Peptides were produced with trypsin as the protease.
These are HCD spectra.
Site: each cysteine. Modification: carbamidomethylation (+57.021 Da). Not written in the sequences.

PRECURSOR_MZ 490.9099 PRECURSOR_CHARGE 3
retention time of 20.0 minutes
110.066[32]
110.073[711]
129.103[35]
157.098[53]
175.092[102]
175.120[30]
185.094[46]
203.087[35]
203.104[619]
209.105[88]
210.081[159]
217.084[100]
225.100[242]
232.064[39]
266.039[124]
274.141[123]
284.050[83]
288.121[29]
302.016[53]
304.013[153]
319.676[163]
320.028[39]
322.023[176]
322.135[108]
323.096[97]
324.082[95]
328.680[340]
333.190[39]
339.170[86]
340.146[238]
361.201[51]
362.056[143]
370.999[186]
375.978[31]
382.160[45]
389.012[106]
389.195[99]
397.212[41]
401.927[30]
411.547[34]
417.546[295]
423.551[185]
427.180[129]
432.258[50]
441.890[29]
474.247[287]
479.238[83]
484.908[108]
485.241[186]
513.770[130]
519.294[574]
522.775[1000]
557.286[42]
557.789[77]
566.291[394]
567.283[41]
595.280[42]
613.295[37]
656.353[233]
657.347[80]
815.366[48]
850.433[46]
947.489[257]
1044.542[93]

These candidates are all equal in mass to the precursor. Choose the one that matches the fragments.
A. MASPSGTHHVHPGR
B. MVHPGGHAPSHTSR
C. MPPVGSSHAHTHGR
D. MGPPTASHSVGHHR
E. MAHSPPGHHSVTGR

(E)

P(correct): 99%
Fragment assignments: {"H immonium": 110.07, "int(SP-CO)": 157.10, "a2": 175.09, "y1": 175.12, "int(SP)": 185.09, "b2": 203.09, "int(AH)": 209.11, "int(HS)": 225.10, "y6-H2O^2": 319.68, "b3-H2O": 322.14, "y6^2": 328.68, "y3": 333.19, "int(SPPG)": 339.17, "b3": 340.15, "int(PPGH)": 389.20, "y7^2": 397.21, "y12^3": 423.55, "b4": 427.18, "y4": 432.26, "y9^2": 474.25, "precursor-H2O^3": 484.91, "precursor-H2O^3 isotope": 485.24, "y10-H2O^2": 513.77, "y5": 519.29, "y10^2": 522.78, "y11-H2O^2": 557.29, "y11^2": 566.29, "y6": 656.35, "b8": 815.37, "y8": 850.43, "y9": 947.49, "y10": 1044.54}